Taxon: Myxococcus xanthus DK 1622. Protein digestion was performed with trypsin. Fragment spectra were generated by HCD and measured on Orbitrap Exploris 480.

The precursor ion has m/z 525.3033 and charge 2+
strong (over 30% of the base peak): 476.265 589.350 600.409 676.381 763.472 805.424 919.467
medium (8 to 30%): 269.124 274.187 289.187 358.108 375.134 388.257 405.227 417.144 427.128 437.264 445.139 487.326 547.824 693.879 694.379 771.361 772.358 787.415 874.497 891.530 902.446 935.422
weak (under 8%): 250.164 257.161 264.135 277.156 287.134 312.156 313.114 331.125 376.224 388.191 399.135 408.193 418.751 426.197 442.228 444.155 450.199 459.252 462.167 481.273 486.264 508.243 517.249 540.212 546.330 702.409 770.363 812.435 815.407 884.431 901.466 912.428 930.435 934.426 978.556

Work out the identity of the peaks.
b3-H2O	269.124
b3	287.134
y3	289.187
internal-YLV	376.224
y4	388.257
b4	450.199
y9-NH3++	481.273
y5	487.326
y6	600.409
y7	763.472
y8-NH3	874.497
y8	891.530
y9	978.556

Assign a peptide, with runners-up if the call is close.
ASQYLVVAAK - high, 99%
Likely interfering peptide: MNESIAMVR, charge 2, m/z 525.76; its peaks: y2 274.187, b3 375.134, y3 405.227, b4 462.167, y4 476.265, y5 589.350, y6 676.381, y7 805.424, y8 919.467